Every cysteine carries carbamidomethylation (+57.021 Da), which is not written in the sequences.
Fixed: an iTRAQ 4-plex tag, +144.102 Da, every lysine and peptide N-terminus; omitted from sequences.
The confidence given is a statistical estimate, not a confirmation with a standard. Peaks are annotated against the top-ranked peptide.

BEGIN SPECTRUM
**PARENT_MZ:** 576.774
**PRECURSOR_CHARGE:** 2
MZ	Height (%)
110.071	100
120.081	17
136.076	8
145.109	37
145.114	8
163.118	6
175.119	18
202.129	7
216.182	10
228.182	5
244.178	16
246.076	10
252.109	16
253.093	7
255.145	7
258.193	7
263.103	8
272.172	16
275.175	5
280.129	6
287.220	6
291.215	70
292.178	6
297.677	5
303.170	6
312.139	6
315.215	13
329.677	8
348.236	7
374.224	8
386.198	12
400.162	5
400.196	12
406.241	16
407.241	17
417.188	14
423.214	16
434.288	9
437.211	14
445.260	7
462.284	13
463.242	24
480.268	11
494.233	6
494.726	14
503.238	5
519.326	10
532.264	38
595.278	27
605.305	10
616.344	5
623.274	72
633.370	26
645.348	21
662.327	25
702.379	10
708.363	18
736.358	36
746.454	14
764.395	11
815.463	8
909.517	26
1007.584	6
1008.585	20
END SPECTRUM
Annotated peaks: 110.071 = imm H, 120.081 = imm F, 145.109 = whole tag, 263.103 = y(2)-NH3+, 280.129 = y(2)+, 292.178 = b(1)+, 400.162 = y(3)-NH3+, 417.188 = y(3)+, 437.211 = b(6)++, 463.242 = b(3)+, 494.233 = b(7)++, 595.278 = a(4)+, 623.274 = b(4)+, 708.363 = a(5)+, 736.358 = b(5)+
Putative peptide: FGNCIHNF, probability 99%
Modified residues: only the fixed ones
Elemental formula: C49[13C]3H73N14[15N]O13S
Calculated monoisotopic mass: 1151.5304 Da
Explained intensity: 38%
Backbone bonds with an ion: 6 of 7
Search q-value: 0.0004
Specificity: one end was not made by the enzyme
Residues whose order the peaks leave open: G2-N3

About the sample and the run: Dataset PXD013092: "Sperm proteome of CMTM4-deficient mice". The sample was obtained from Mus musculus. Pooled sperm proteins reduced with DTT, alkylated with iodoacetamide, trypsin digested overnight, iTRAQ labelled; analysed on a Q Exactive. Sample conditions: material: sperm; itraq mix: Cmtm4 knockout and wild type. Digestion enzyme: trypsin. Which instrument? Q Exactive.